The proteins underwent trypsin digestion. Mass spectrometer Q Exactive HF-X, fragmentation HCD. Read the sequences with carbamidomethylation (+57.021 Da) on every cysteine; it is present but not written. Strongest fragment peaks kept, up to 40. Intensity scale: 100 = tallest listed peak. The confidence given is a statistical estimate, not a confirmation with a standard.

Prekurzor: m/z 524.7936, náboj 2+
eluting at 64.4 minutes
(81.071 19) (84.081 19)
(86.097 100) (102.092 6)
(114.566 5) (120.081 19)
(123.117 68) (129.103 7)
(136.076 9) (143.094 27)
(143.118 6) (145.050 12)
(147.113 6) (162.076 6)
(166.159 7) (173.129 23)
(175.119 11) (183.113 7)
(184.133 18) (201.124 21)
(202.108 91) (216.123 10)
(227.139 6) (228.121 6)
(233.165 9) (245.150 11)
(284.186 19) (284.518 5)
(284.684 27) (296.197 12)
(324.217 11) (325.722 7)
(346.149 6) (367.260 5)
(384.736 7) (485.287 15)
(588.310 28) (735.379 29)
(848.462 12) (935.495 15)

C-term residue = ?
Arginine, i.e. R.

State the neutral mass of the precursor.
The neutral mass is 1047.573 Da, from (m/z − 1.00728) × 2.

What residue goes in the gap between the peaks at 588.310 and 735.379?
The gap is 147.069, which matches phenylalanine (F), residue mass 147.068.

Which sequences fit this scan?
ISLFGENIR
Probability: 99%
Other contenders: none

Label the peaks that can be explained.
175.119 y(1); 588.310 y(5); 735.379 y(6); 848.462 y(7); 935.495 y(8); 201.124 b(2); 183.113 b(2)-H2O; 296.197 b(3)-H2O; 173.129 a(2); 86.097 imm. L/I; 120.081 imm. F

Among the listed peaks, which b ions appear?
b2.

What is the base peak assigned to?
Identity of m/z 86.097: imm. L/I - the immonium ion of leucine or isoleucine.

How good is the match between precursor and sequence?
Theoretical m/z = 524.7929, thus error = +1.3 ppm.

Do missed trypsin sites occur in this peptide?
Missed cleavages: none.